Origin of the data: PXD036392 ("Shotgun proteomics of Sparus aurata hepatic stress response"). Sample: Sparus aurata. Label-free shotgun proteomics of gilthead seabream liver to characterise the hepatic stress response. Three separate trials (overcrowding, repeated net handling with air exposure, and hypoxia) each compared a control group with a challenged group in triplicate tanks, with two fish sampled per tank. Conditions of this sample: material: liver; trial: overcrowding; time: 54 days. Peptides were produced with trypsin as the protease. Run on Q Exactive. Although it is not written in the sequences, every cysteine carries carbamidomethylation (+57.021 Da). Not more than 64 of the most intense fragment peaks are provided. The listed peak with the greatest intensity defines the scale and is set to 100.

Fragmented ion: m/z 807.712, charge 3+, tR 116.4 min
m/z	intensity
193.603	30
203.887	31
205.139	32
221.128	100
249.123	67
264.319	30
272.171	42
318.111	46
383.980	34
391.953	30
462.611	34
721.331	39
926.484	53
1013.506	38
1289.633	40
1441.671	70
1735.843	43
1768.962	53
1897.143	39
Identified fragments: 272.171 (y2 +PR); 926.484 (y8); 1013.506 (y9 +S); 1441.671 (y13); 721.331 (y13++); 249.123 (b2 +TF); 221.128 (a2); 318.111 (AMD internal)
Potential peptides:
1. TFMAVAMDLPDESSPYGSIHPR | 0.60
2. something unlisted | 0.40